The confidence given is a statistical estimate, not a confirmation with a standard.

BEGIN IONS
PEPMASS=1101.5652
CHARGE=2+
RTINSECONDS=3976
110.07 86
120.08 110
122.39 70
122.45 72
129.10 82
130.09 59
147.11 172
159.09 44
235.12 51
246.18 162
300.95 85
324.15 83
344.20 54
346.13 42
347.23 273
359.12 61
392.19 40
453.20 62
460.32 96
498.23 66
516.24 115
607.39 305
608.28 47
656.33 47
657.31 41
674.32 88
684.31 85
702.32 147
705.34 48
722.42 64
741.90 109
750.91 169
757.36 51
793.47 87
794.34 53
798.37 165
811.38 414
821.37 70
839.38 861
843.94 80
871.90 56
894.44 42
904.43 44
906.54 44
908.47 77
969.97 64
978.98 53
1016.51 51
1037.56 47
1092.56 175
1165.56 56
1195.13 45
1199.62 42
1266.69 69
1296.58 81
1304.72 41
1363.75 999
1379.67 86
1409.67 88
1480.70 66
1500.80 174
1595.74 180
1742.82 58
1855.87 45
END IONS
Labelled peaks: 147.11 = y1 +K, 246.18 = y2 +V, 347.23 = y3 +T, 460.32 = y4 +L, 607.39 = y5 +F, 722.42 = y6 +D, 793.47 = y7 +A, 906.54 = y8 +I, 1266.69 = y11 +TQM, 1363.75 = y12 +P, 1500.80 = y13 +H, 750.91 = y13++, 843.94 = y14++ +W, 908.47 = y15++ +E, 1016.51 = y17++ +TD, 516.24 = b5, 702.32 = b6 +W, 839.38 = b7 +H, 1165.56 = b10 +PTQ, 1296.58 = b11 +M, 1409.67 = b12 +I, 705.34 = b12++, 1480.70 = b13 +A, 1595.74 = b14 +D, 798.37 = b14++, 1742.82 = b15 +F, 871.90 = b15++, 1855.87 = b16 +L, 978.98 = b17++ +T, 129.10 = y1-H2O, 130.09 = y1-NH3, 741.90 = y13-H2O++, 498.23 = b5-H2O, 684.31 = b6-H2O, 821.37 = b7-H2O, 969.97 = b17-H2O++, 674.32 = a6, 811.38 = a7, 1092.56 = precursor-H2O++, 235.12 = internal HP, 324.15 = internal WH, 346.13 = internal TDE, 453.20 = internal EWH, 110.07 = imm H, 120.08 = imm F, 159.09 = imm W
Proposed peptide: GLTDEWHPTQMIADFLTVK
Chance of being right: 99%
PTMs: none
Formula: C100H152N24O30S
Calculated mass: 2201.0827 Da
Cleavages seen: 15 of 18
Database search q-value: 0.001
Precursor neutral mass: 2201.116 Da

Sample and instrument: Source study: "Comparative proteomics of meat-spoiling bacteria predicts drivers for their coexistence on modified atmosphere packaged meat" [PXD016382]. Conditions of this sample: material: bacterial cells; medium: meat simulation medium; time: exponential growth phase. Peptides were produced with trypsin as the protease. These are HCD spectra acquired on Q Exactive HF-X.